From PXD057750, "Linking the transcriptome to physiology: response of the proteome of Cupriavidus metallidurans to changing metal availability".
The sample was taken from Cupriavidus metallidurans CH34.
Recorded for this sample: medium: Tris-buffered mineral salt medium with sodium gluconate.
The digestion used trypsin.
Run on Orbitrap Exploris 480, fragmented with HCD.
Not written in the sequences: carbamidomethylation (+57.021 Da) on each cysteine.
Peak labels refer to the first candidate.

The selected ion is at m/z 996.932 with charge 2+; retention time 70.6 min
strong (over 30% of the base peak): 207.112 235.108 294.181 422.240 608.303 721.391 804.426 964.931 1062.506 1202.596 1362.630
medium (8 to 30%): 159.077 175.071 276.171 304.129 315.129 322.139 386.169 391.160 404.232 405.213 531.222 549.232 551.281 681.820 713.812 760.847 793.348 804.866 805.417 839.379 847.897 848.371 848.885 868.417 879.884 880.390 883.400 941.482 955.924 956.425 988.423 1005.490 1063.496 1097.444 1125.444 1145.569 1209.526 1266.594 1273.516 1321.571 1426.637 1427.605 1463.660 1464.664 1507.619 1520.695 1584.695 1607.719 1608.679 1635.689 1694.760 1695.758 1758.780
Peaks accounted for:
294.181,y2
422.240,y3
551.281,y4
608.303,y5
721.391,y6
868.417,y7
1005.490,y8
1062.506,y9
1266.594,y11
1426.637,y12
713.812,y12++
1584.695,y14
1758.780,y16
879.884,y16++
235.108,b2
322.139,b3
1125.444,b11
276.171,y2-H2O
404.232,y3-H2O
405.213,y3-NH3
804.426,y7-CH4SO
941.482,y8-CH4SO
1145.569,y10-CH4SO
1202.596,y11-CH4SO
1362.630,y12-CH4SO
681.820,y12-CH4SO++
1520.695,y14-CH4SO
1607.719,y15-CH4SO
1694.760,y16-CH4SO
304.129,b3-H2O
391.160,b4-H2O
549.232,b6-H2O
1321.571,b13-CH4SO
1507.619,b15-CH4SO
1635.689,b16-CH4SO
207.112,a2
1097.444,a11
964.931,parent-CH4SO++
988.423,parent-NH3++
159.077,internal AS
175.071,internal SS
315.129,internal GEQ
880.390,y16++ 13C
1695.758,y16-CH4SO 13C
Potential peptides:
  YASSGTCGFGHM(+15.99)LGEQFK: 99%
Backbone bonds with an ion: 13 of 17
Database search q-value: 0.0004
From protein: Extra-cytoplasmic Solute Receptor protein (bug, Q1LR19)
Measured neutral mass: 1991.849 Da
Order not fixed by the main ion series: Y1-A2, G5-T6, G8-F9, F17-K18